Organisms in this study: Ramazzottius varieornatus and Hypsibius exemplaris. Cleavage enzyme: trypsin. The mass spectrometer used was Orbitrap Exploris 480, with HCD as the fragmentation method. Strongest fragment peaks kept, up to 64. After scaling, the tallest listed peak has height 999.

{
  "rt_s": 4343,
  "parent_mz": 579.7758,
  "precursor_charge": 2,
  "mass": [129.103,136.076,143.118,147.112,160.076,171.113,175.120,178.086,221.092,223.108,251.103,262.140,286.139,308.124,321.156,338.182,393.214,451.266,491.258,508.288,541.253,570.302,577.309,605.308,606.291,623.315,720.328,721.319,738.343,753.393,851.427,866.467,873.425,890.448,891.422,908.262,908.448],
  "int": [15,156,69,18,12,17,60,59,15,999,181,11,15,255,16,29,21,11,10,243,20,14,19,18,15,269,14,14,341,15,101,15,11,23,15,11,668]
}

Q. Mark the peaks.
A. 175.12 [y1 +R] | 338.18 [y2 +Y] | 451.27 [y3 +L] | 508.29 [y4 +G] | 623.32 [y5 +N(deam)] | 738.34 [y6 +D] | 851.43 [y7 +L] | 908.45 [y8 +G] | 251.10 [b2 +SY] | 308.12 [b3 +G] | 321.16 [y2-NH3] | 491.26 [y4-NH3] | 606.29 [y5-NH3] | 720.33 [y6-H2O] | 721.32 [y6-NH3] | 891.42 [y8-NH3] | 223.11 [a2] | 143.12 [GL-CO internal] | 171.11 [GL internal] | 221.09 [YG internal] | 286.14 [GLD internal] | 136.08 [Y immonium]

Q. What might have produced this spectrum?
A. SYGLDN(deam)GLYR - 0.99

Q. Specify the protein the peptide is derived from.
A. Uncharacterized protein (RvY_07087-1, A0A1D1V445, Ramazzottius varieornatus), residues 138 to 147.

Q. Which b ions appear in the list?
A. b2 and b3.

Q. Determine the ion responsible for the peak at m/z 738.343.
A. Peak at m/z 738.343, assigned y6: the last 6 residues (DNGLYR), charge 1+.

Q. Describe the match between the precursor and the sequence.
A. The theoretical value, m/z 579.7749, yields a relative error of +1.5 ppm.